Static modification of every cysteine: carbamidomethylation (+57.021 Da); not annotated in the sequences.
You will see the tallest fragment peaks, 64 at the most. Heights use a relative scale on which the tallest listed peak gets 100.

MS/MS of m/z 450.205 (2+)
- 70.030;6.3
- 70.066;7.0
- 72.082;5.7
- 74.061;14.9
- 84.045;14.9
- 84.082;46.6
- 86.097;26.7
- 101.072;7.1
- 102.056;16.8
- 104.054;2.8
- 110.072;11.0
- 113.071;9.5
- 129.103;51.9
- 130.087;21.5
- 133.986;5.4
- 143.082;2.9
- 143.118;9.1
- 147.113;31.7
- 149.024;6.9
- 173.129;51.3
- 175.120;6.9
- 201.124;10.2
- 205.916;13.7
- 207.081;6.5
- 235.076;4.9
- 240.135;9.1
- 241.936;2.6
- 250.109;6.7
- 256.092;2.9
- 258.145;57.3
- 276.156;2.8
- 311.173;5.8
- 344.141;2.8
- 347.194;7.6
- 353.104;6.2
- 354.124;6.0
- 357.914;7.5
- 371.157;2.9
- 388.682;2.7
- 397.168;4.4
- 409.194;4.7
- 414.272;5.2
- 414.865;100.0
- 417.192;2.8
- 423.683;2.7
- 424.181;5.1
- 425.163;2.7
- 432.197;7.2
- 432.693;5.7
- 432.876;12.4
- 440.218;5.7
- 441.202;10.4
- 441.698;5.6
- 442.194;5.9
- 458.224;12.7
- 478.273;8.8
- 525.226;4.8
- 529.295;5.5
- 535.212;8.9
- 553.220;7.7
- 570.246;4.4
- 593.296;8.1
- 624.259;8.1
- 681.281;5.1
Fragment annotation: none
Proposed peptide: unidentified

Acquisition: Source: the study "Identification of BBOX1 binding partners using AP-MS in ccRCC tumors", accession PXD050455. The material is from Homo sapiens. Sample conditions: material: cell-derived xenograft tumor; extract: HA-agarose immunoprecipitate, tryptic digest. Protein cleavage by trypsin. Acquired on Q Exactive HF with HCD.